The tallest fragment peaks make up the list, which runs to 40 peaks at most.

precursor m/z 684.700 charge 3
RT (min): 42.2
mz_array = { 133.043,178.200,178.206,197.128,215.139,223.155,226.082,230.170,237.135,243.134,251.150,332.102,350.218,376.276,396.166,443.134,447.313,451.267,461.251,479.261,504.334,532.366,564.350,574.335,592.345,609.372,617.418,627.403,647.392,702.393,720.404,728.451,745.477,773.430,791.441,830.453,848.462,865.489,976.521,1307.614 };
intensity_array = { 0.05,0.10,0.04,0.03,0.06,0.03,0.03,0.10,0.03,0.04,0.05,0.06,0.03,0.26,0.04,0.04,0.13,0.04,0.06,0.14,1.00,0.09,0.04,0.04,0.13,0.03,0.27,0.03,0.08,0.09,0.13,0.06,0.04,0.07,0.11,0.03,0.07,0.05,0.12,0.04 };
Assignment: EIVHIQAGQC[Carbamidomethyl]GNQIGAK[TMT6plex], probability 50%; else EIVHLQAGQC[Carbamidomethyl]GNQIGAK[TMT6plex], probability 50%
Annotated peaks under the best match: 133.043 [immonium C(cam)], 215.139 [a(2)+], 223.155 [internal HI-CO], 230.170 [cleaved tag], 237.135 [internal VH], 243.134 [b(2)+], 251.150 [internal HI], 332.102 [internal C[Carbamidomethyl]GN], 350.218 [internal IVH], 376.276 [y(1)+], 447.313 [y(2)+], 451.267 [a(4)+], 461.251 [b(4)-H2O+], 479.261 [b(4)+], 504.334 [y(3)+], 564.350 [a(5)+], 574.335 [b(5)-H2O+], 592.345 [b(5)+], 617.418 [y(4)+], 702.393 [b(6)-H2O+], 720.404 [b(6)+], 728.451 [y(5)-NH3+], 745.477 [y(5)+], 773.430 [b(7)-H2O+], 791.441 [b(7)+], 830.453 [b(8)-H2O+], 848.462 [b(8)+], 976.521 [b(9)+], 1307.614 [b(12)+]

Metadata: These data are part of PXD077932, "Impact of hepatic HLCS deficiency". Source species: Mus musculus. Peptides were generated by digestion with trypsin. How were the spectra acquired? On Orbitrap Fusion Lumos, using HCD.